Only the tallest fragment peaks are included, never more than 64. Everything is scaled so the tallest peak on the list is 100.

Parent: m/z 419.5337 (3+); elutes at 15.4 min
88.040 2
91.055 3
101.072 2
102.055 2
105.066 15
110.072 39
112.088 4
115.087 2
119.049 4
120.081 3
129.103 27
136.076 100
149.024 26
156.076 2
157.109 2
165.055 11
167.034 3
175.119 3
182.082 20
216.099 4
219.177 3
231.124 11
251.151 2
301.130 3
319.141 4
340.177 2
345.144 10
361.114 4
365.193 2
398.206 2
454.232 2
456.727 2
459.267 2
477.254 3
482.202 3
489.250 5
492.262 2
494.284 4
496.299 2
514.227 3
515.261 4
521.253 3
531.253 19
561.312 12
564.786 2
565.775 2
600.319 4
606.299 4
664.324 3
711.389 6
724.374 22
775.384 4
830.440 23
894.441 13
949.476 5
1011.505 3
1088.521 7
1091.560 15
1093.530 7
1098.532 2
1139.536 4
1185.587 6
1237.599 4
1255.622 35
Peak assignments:
- 182.082: y1
- 345.144: y2
- 482.202: y3
- 894.441: y6
- 521.253: y7(2+)
- 216.099: b2
- 775.384: b6
- 456.727: b7(2+)
- 489.250: y7-CH4SO(2+)
- 711.389: b6-CH4SO
- 1011.505: b8-CH4SO
- 101.072: Q immonium
- 110.072: H immonium
- 112.088: R-NH3 immonium
- 136.076: Y immonium
Peptide: SQM(+15.99)RQKHYY
Reliability: 99%
Molecular formula: C54H81N17O16S; Calculated mass: 1255.5768 Da; Intensity explained: 39%; Cleavages seen: 5 of 8; Organism: Homo sapiens; Neutral mass: 1255.579 Da

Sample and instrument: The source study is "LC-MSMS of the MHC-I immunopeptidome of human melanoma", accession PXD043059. The biological source of the sample is Homo sapiens. Sample details: extract: MHC class I immunoprecipitated peptides. No enzymatic digestion preceded the measurement of these peptides. Run on orbitrap.